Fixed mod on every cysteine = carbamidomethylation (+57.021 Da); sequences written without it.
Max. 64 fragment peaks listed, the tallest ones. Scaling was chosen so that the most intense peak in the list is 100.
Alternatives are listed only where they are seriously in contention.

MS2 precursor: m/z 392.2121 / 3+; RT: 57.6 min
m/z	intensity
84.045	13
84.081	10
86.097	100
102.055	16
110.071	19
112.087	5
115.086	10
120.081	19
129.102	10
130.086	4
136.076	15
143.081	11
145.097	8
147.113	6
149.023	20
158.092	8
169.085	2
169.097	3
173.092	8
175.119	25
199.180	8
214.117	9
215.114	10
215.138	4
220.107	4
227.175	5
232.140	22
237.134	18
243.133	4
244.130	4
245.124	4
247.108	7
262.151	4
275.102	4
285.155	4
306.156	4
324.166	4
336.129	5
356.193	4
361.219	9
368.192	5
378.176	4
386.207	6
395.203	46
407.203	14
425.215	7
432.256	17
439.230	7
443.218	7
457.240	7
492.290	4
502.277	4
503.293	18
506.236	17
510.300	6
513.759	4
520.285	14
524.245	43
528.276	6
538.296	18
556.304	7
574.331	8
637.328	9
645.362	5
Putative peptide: VHSTLLEYGR, very high, 99%
PTMs: none
Molecular formula: C52H83N15O16
Monoisotopic mass: 1173.6142 Da
Error: +0.2 ppm
Backbone bonds with an ion: 8 of 9
Taxon: Mus musculus
Fragment ions: y1 = 175.119 | y2 = 232.140 | y3 = 395.203 | y4 = 524.245 | y5 = 637.328 | b2 = 237.134 | b3 = 324.166 | b4 = 425.215 | b5 = 538.296 | y1-NH3 = 158.092 | y2-NH3 = 215.114 | y3-NH3 = 378.176 | y4-H2O = 506.236 | b3-H2O = 306.156 | b4-H2O = 407.203 | b5-H2O = 520.285 | a5 = 510.300 | prec-H2O+++ = 386.207 | int. LL-CO = 199.180 | int. TL = 215.138 | int. LL = 227.175 | int. LE = 243.133 | int. HSTL = 439.230 | immonium E-H2O = 84.045 | immonium L/I = 86.097 | immonium E = 102.055 | immonium H = 110.071 | immonium R-NH3 = 112.087 | immonium Y = 136.076
Likely also present: TAAAAAAAAAAVSR/3 at m/z 391.55, with b2 = 173.092 | b3 = 244.130 | y2 = 262.151 | y3 = 361.219 | y4 = 432.256 | b6 = 457.240 | y5 = 503.293 | b7 = 528.276 | y6 = 574.331 | y7 = 645.362

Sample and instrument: The sample was taken from Mus musculus. Enzyme: trypsin. The mass spectrometer used for acquisition was Q Exactive Plus.